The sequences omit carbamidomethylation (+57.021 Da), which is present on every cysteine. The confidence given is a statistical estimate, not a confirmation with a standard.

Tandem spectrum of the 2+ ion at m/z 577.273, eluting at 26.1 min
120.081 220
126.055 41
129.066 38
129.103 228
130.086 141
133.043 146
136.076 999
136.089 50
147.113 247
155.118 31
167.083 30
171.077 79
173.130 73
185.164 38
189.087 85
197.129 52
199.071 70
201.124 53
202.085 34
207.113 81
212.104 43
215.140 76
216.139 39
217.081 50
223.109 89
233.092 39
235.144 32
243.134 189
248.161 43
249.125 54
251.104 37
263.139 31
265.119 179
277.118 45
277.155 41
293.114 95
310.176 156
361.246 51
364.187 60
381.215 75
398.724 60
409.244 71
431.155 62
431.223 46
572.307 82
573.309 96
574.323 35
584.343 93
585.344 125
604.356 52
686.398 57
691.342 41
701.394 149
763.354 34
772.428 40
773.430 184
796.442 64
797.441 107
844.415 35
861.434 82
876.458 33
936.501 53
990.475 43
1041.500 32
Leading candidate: YECPGWLTK
How sure: high
Elemental formula: C53H76N12O15S
Calculated mass: 1152.5274 Da
Share of listed intensity explained: 43%
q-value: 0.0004
Peak labels:
Imm-Y: 136.076
y1: 147.113
y1-H2O: 129.103
a2: 265.119
y6: 701.394
Imm-C(cam): 133.043
y1-NH3: 130.086
b2: 293.114
y7: 861.434
y5: 604.356
y3: 361.246
y7++: 431.223
y8: 990.475
y2: 248.161
y7-NH3: 844.415

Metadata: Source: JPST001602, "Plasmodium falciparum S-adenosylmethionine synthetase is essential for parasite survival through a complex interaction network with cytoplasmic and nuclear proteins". Conditions of this sample: organism: Plasmodium falciparum; strain: NF54; extract: streptavidin pull-down of biotinylated proteins; method: nanoLC-MS/MS Orbitrap Exploris 480 DDA positive mode. The proteins underwent trypsin digestion. Fragmentation type: HCD.